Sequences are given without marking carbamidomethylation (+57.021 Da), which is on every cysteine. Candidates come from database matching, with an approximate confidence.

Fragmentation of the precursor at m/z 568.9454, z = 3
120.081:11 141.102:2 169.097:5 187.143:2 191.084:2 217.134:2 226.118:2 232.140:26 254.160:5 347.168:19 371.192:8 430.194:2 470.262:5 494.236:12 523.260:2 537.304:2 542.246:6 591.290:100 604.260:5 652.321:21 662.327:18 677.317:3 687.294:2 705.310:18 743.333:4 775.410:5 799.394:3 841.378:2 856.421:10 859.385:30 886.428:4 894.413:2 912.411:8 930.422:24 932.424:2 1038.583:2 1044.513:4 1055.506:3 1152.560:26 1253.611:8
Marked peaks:
232.140,y2
347.168,y3
494.236,y4
591.290,y5
662.327,y6
775.410,y7
542.246,b5
705.310,b6
859.385,b8
930.422,b9
687.294,b6-H2O
841.378,b8-H2O
912.411,b9-H2O
677.317,a6
141.102,int. AP-CO
169.097,int. AP
226.118,int. PGA
604.260,int. PVDEY
120.081,imm F
Suggested sequence: TPVDEYPGALAPFN(deam)GR
Certainty: 0.99
Other possibilities: n/a
PTMs: deamidation on N14; Theoretical neutral mass: 1703.8155 Da; Precursor mass error: -0.7 ppm; Explained intensity: 72%; Cleavages seen: 9 of 15

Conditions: The study covers Spodoptera frugiperda and Trichoplusia ni. Conditions of this sample: strain: High Five; material: cells; extract: tryptic peptides, high pH reversed-phase prefractionated; method: MaxQuant Andromeda peak list, HCD FTMS. Digestion was done with trypsin. Note that fragments of known charge are reported as if singly charged.